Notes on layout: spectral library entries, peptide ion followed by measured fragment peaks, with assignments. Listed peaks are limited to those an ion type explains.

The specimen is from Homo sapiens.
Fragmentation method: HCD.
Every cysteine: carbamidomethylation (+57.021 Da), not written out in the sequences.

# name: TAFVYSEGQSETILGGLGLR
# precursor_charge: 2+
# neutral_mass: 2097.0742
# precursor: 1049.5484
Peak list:
120.081 <36> F immonium;
145.098 <3> a2;
173.093 <17> b2;
175.120 <17> y1;
219.151 <8> internal FV-CO;
247.145 <7> internal FV;
251.105 <4> internal YS;
320.161 <100> b3;
345.224 <27> y3;
391.235 <7> a4;
419.228 <29> b4;
458.307 <6> y4;
515.331 <17> y5;
564.282 <6> b5-H2O;
572.353 <60> y6;
582.291 <6> b5;
669.326 <8> b6;
685.440 <47> y7;
798.520 <10> y8;
899.575 <34> y9;
1028.614 <22> y10;
1115.646 <58> y11;
1243.692 <17> y12;
1300.722 <68> y13;
1301.723 <68> y13 isotope;
1429.779 <21> y14;
1516.798 <87> y15;
1662.831 <7> y16-NH3;
1679.875 <58> y16;
1680.869 <67> y16 isotope
//
Probability: 0.99

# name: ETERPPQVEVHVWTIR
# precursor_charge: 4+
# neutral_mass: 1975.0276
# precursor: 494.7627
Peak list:
110.072 <37> H immonium;
175.119 <25> y1;
201.123 <13> internal VE-CO;
209.139 <8> internal VH-CO;
213.087 <15> b2-H2O;
226.118 <13> internal PQ;
229.118 <5> internal VE;
237.134 <17> internal VH;
249.618 <8> b4-H2O 2+;
323.171 <6> internal PPQ;
389.251 <16> y3;
406.232 <42> y6 2+;
455.765 <22> y7 2+;
465.249 <5> internal VEVH;
479.272 <7> internal RPPQ;
487.606 <5> y12 3+;
487.942 <6> y12 3+ isotope;
498.230 <100> b4-H2O;
511.281 <6> y8-H2O 2+;
520.287 <7> y8 2+;
539.638 <20> y13 3+;
569.823 <26> y9 2+;
575.330 <81> y4;
582.650 <24> y14 3+;
595.285 <12> b5-H2O;
616.332 <6> y15 3+;
625.342 <21> y10-NH3 2+;
674.400 <57> y5;
730.902 <13> y12 2+;
811.457 <38> y6;
820.398 <18> b7-H2O;
836.418 <5> b14-NH3 2+;
910.518 <6> y7;
1039.556 <13> y8;
1147.584 <5> b10-H2O
//
Probability: 0.99

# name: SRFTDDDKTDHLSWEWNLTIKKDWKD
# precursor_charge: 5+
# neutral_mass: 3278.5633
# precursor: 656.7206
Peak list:
102.055 <15> E immonium;
110.072 <64> H immonium;
120.081 <45> F immonium;
159.092 <100> W immonium;
187.144 <14> internal LT-CO;
197.128 <9> internal LT-H2O;
201.123 <8> internal LS;
215.139 <10> internal LT;
216.099 <8> y3-NH3 2+;
227.114 <20> b2-NH3;
244.139 <9> b2;
246.124 <14> internal SW-CO;
257.195 <8> internal KK;
262.139 <15> y2;
274.119 <13> internal SW;
301.129 <7> internal WN;
316.129 <10> internal WE;
440.191 <9> b11 3+;
448.219 <18> y3;
558.303 <18> internal KKDW;
563.247 <9> y4;
591.257 <16> b10 2+;
607.282 <38> b5;
650.777 <12> b11-H2O 2+;
659.786 <84> b11 2+;
691.331 <12> y5;
716.326 <12> b12 2+;
722.307 <62> b6;
723.891 <8> y11 2+;
750.836 <8> b13-H2O 2+;
759.843 <11> b13 2+;
837.335 <28> b7;
852.879 <9> b14 2+;
917.402 <17> b15 2+;
932.530 <13> y7;
1033.565 <13> y8
//
Probability: 0.99